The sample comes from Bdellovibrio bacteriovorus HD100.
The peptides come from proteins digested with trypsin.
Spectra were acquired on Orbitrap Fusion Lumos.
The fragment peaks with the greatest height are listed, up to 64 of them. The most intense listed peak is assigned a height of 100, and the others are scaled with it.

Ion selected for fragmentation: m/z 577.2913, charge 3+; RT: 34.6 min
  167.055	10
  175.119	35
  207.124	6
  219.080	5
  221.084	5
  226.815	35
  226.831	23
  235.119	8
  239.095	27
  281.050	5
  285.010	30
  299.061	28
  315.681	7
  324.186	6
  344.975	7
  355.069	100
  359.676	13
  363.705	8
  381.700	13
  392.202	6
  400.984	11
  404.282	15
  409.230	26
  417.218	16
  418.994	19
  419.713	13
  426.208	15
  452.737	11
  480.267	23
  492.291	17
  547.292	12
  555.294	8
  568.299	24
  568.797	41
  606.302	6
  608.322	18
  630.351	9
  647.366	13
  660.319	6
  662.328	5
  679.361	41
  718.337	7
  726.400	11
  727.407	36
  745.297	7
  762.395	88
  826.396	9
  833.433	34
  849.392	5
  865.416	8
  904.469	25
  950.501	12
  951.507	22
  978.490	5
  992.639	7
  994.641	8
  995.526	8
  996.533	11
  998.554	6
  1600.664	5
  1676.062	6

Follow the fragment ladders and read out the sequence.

Precursor at m/z 577.2913 and 3+, hence neutral mass 1728.852 Da.

Start at 19.018 (water plus a proton) and follow the y series from the C-terminus:
y1 175.119: +156.101 = R
y3 409.230: +234.111 = a mass that would fit A + Y, or F + S, or H + P
y4 480.267: +71.037 = A
y5 608.322: +128.055 = Q
y6 679.361: +71.039 = A
y7 826.396: +147.035 = M(+15.99)
MH+ - last y ion: 903.46 = an unresolved gap

Reading from the N-terminal end, the b series starts at a proton (1.007):
b1 404.282: +403.275 = V with the terminal +304.21
b? 647.366: +243.084 = a mass that would fit D + Q, or E + N, or G + W
b? 762.395: +115.029 = D
b? 833.433: +71.038 = A
b? 904.469: +71.036 = A

Putting the steps together: (+304.21)-V[243.084]DAAM(+15.99)AQA[234.111]R. This is not a full sequence.

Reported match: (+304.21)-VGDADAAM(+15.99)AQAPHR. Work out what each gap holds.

243.084 = GDA (calculated 243.086)
234.111 = PH (calculated 234.112)
Peptide mass: 1728.854 Da (calculated).

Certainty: confident, 99%
Explained peaks: {"175.119": "y1", "392.202": "y3-NH3", "404.282": "b1", "409.230": "y3", "480.267": "y4", "608.322": "y5", "647.366": "b4", "679.361": "y6", "762.395": "b5", "826.396": "y7", "833.433": "b6", "904.469": "b7"}